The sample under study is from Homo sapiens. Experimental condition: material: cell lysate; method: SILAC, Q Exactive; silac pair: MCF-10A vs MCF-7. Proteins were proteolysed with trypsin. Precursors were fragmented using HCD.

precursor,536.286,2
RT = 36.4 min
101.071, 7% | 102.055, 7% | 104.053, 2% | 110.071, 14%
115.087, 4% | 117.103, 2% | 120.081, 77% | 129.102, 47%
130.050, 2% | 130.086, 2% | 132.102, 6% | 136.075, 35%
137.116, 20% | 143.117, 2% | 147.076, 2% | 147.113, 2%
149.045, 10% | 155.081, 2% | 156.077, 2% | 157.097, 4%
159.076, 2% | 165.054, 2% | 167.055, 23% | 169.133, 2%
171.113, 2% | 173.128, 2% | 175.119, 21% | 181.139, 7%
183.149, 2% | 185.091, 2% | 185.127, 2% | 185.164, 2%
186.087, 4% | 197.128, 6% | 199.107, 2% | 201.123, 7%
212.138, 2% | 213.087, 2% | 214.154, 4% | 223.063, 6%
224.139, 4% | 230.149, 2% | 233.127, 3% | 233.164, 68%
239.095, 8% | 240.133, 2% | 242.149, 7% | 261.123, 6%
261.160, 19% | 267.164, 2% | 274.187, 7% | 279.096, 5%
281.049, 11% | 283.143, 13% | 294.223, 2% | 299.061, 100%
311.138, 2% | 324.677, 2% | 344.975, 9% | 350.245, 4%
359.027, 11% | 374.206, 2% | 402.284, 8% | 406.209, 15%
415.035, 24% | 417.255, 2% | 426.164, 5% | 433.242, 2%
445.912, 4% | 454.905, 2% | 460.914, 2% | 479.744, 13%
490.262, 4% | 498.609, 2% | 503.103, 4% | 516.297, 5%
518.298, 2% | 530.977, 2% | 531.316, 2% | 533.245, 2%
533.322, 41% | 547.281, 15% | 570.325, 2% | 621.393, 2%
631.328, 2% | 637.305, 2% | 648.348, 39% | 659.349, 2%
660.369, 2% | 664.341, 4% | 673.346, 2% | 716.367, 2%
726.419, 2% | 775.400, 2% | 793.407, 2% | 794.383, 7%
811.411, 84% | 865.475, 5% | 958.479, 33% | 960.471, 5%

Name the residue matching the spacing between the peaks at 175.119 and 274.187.
Taking the difference yields 99.068, in agreement with valine (V), residue mass 99.068.

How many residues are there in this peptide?
It contains 8 residues.

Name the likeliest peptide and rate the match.
#1 IFYDMKVR (0.99)

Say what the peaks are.
175.119,y1
274.187,y2
402.284,y3
533.322,y4
267.164,y4++
648.348,y5
324.677,y5++
811.411,y6
406.209,y6++
958.479,y7
479.744,y7++
261.160,b2
516.297,y4-NH3
631.328,y5-NH3
793.407,y6-H2O
794.383,y6-NH3
233.164,a2
279.096,internal YD
283.143,internal FY-CO
311.138,internal FY
426.164,internal FYD
104.053,imm(M)
120.081,imm(F)
136.075,imm(Y)

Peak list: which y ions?
y1, y2, y3, y4, y5, y6 and y7.

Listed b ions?
b2.

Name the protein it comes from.
Destrin (DSTN, P60981), residues 14 to 21.

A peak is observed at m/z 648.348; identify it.
m/z 648.348 is identified as y5, representing the last 5 residues (DMKVR), charge 1+.